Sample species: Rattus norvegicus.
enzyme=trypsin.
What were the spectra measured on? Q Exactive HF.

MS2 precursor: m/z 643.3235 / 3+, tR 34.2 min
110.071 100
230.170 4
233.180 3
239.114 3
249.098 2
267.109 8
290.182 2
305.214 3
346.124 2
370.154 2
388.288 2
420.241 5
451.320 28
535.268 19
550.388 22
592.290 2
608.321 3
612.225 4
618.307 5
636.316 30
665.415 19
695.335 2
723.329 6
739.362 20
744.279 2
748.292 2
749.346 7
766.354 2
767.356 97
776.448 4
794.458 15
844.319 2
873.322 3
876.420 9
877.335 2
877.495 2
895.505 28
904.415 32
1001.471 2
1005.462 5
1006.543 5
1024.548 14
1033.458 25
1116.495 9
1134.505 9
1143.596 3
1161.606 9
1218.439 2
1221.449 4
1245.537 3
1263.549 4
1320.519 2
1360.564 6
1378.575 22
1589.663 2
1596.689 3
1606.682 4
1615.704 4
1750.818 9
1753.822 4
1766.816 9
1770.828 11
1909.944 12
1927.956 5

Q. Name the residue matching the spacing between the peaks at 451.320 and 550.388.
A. Subtraction gives 99.068, which matches the residue mass of valine (V) (99.068).

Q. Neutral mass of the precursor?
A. The m/z less the proton mass (1.00728), all multiplied by 3, is 1926.949 Da.

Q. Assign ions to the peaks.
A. 451.320 -> y(1)+, 550.388 -> y(2)+, 665.415 -> y(3)+, 794.458 -> y(4)+, 895.505 -> y(5)+, 1024.548 -> y(6)+, 1161.606 -> y(7)+, 420.241 -> b(1)+, 535.268 -> b(2)+, 636.316 -> b(3)+, 767.356 -> b(4)+, 904.415 -> b(5)+, 1033.458 -> b(6)+, 1134.505 -> b(7)+, 1263.549 -> b(8)+, 1378.575 -> b(9)+, 776.448 -> y(4)-H2O+, 877.495 -> y(5)-H2O+, 1006.543 -> y(6)-H2O+, 1143.596 -> y(7)-H2O+, 618.307 -> b(3)-H2O+, 749.346 -> b(4)-H2O+, 1116.495 -> b(7)-H2O+, 1245.537 -> b(8)-H2O+, 1360.564 -> b(9)-H2O+, 608.321 -> a(3)+, 739.362 -> a(4)+, 876.420 -> a(5)+, 1005.462 -> a(6)+, 1927.956 -> precursor+, 239.114 -> internal-HE-CO, 249.098 -> internal-HE-H2O, 267.109 -> internal-HE, 346.124 -> internal-TED, 370.154 -> internal-TMH, 110.071 -> immonium H, 305.214 -> intact tag

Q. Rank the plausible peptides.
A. [TMTpro]-DDTMHETEDVK[TMTpro] (very strong, 99%)

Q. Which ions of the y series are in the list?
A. y1, y2, y3, y4, y5, y6 and y7.